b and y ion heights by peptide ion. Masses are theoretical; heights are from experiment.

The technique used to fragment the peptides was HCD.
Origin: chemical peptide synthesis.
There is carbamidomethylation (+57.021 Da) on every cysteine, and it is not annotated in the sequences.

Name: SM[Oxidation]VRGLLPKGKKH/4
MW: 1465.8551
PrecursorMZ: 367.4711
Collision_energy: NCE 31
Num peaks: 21
156.077 100 y1
235.075 8 b2
235.148 12 y4^2
245.626 3 b4^2
284.172 8 y2
299.195 3 y5^2
330.679 2 b6^2
347.722 48 y6^2
352.539 2 b10^3
378.580 12 y10^3
404.264 6 y7^2
411.603 57 y11^3
412.267 18 y3
460.615 19 y12^3
469.288 33 y4
489.316 3 y9^2
547.266 2 b5
597.383 13 y5
660.350 10 b6
694.436 16 y6
773.434 2 b7

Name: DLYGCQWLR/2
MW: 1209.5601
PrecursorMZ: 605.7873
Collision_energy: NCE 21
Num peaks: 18
175.119 12 y1
229.118 29 b2
288.203 7 y2
381.689 2 y5^2
392.182 14 b3
410.200 1 y6^2
449.203 4 b4
474.282 8 y3
491.732 100 y7^2
548.274 3 y8^2
602.341 9 y4
609.234 2 b5
737.292 2 b6
762.372 11 y5
819.393 71 y6
923.372 3 b7
982.456 44 y7
1036.456 4 b8

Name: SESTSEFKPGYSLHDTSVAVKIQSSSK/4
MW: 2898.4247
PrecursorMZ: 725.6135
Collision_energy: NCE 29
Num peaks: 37
147.113 25 y1
161.092 4 y3^2
217.082 100 b2
234.145 6 y2
304.114 16 b3
321.177 6 y3
389.227 13 y7^2
405.162 9 b4
408.209 17 y4
496.267 17 y14^3
536.267 16 y5
617.854 11 y12^2
649.352 50 y6
668.685 19 y19^3
675.367 25 y13^2
707.330 8 b13^2
708.336 16 b20^3
711.383 20 y20^3
743.897 23 y14^2
760.406 16 y21^3
777.446 31 y7
803.420 40 y22^3
832.431 33 y23^3
843.955 10 y16^2
860.426 15 b24^3
866.113 12 y24^3
876.515 17 y8
889.436 15 b25^3
895.124 76 y25^3
918.447 7 b26^3
1002.523 91 y19^2
1012.466 15 b19^2
1046.620 8 y10
1066.571 7 y20^2
1133.652 8 y11
1234.700 9 y12
1349.727 12 y13

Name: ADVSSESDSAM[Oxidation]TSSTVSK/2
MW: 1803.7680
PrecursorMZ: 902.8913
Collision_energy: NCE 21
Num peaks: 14
234.145 79 y2
333.213 32 y3
373.172 31 b4
589.246 52 b6
608.325 36 y6
760.325 38 y15^2
809.859 52 y16^2
856.408 60 y8
1014.477 50 y10
1129.504 37 y11
1216.536 100 y12
1345.579 39 y13
1432.611 35 y14
1571.638 35 b16

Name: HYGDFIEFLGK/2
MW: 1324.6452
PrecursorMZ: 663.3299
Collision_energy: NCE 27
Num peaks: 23
147.113 13 y1
204.134 48 y2
301.130 91 b2
317.218 19 y3
358.151 2 b3
367.169 2 b6^2
431.690 7 b7^2
464.287 22 y4
473.178 10 b4
505.224 4 b8^2
593.329 11 y5
594.800 3 y10^2
620.246 7 b5
706.413 5 y6
733.330 12 b6
853.482 13 y7
862.373 35 b7
968.509 5 y8
1009.441 33 b8
1025.530 100 y9
1122.526 25 b9
1179.547 12 b10
1188.594 68 y10

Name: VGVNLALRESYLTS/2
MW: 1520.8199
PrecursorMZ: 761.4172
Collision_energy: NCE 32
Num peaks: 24
106.050 5 y1
157.097 18 b2
207.098 78 y2
256.166 15 b3
320.182 5 y3
370.208 17 b4
412.261 3 b8^2
476.782 8 b9^2
483.293 13 b5
520.298 16 b10^2
554.330 8 b6
601.830 4 b11^2
667.414 2 b7
708.896 4 b13^2
823.515 10 b8
855.421 20 y7
952.557 11 b9
968.505 33 y8
1039.542 100 y9
1152.626 24 y10
1202.653 80 b11
1266.669 37 y11
1315.737 53 b12
1422.759 11 y13

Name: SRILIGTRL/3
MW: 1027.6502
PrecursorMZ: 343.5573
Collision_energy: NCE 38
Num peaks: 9
132.102 17 y1
244.140 100 b2
288.203 6 y2
357.224 48 b3
389.251 21 y3
446.272 97 y4
470.309 51 b4
471.316 6 y8^2
559.356 15 y5

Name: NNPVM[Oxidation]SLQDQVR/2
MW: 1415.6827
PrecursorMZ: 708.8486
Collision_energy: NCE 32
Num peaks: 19
175.119 23 y1
229.093 43 b2
274.187 9 y2
326.146 21 b3
402.246 34 y3
425.214 7 b4
496.745 9 y8^2
517.273 27 y4
546.279 5 y9^2
572.250 4 b5
594.806 93 y10^2
645.331 53 y5
651.827 3 y11^2
758.416 31 y6
772.366 2 b7
845.448 100 y7
992.483 87 y8
1091.551 20 y9
1188.604 40 y10

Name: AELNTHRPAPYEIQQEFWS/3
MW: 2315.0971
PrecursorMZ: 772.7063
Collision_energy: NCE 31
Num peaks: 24
201.087 14 b2
292.129 42 y2
314.171 4 b3
411.714 2 b7^2
428.214 2 b4
439.198 3 y3
495.759 4 b9^2
529.262 4 b5
544.286 2 b10^2
625.817 10 b11^2
666.321 6 b6
690.339 94 b12^2
746.881 60 b13^2
810.910 75 b14^2
822.422 32 b7
825.899 1 y13^2
874.939 59 b15^2
939.461 100 b16^2
990.512 24 b9
1012.995 27 b17^2
1250.628 5 b11
1379.670 17 b12
1492.754 14 b13
1620.813 7 b14

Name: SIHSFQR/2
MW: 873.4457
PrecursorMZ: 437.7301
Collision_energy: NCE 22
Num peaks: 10
175.119 1 y1
201.123 5 b2
303.178 1 y2
337.672 100 y5^2
338.182 26 b3
394.214 4 y6^2
425.214 2 b4
450.246 5 y3
537.278 28 y4
674.337 28 y5